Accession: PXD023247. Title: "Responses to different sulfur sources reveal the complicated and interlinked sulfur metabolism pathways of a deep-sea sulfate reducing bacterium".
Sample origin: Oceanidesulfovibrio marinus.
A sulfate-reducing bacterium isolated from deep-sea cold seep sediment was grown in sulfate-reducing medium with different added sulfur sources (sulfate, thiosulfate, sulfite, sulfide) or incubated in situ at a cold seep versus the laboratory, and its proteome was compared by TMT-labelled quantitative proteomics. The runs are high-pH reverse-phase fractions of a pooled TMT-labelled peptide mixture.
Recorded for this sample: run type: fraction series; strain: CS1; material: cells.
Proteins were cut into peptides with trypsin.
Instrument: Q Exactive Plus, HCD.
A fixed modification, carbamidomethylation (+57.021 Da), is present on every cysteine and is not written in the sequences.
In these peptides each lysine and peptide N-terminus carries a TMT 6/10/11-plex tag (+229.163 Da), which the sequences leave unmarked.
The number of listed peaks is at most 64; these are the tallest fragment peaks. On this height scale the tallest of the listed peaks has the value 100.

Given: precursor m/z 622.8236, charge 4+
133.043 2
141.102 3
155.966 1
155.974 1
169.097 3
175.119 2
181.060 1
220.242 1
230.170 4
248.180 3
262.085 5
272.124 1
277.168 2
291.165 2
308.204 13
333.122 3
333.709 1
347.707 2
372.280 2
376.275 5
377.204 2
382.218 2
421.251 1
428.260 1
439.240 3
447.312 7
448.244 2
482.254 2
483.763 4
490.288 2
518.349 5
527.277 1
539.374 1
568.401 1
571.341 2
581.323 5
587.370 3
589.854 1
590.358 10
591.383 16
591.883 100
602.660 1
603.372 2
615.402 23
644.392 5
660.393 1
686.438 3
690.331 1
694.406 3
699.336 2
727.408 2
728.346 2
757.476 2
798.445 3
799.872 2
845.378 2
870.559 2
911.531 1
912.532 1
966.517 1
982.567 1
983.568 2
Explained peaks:
376.275 → y1
447.312 → y2
518.349 → y3
615.402 → y4
308.204 → y4++
686.438 → y5
482.254 → b2
581.323 → b3
291.165 → b3++
694.406 → b4
347.707 → b4++
448.244 → b6++
966.517 → b7
483.763 → b7++
527.277 → b8++
845.378 → b13++
382.218 → b5-H2O++
439.240 → b6-H2O++
699.336 → b11-H2O++
133.043 → immonium C(cam)
230.170 → intact tag
Rank 1: HDVISNASCTTNCLAPAAK - 0.99
Elemental formula: C98[13C]8H176N28[15N]2O34S2
Calculated monoisotopic mass: 2487.2616 Da
Explained intensity: 32%
Backbone bonds with an ion: 12 of 18
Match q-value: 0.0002
Protein match: Glyceraldehyde-3-phosphate dehydrogenase (gap, A0A6P1ZHM0)
Location: 142-160
Taxon: Oceanidesulfovibrio marinus
Measured neutral mass: 2487.265 Da
Stretches of unproven order: H1-D2, S5-N6, C9-C13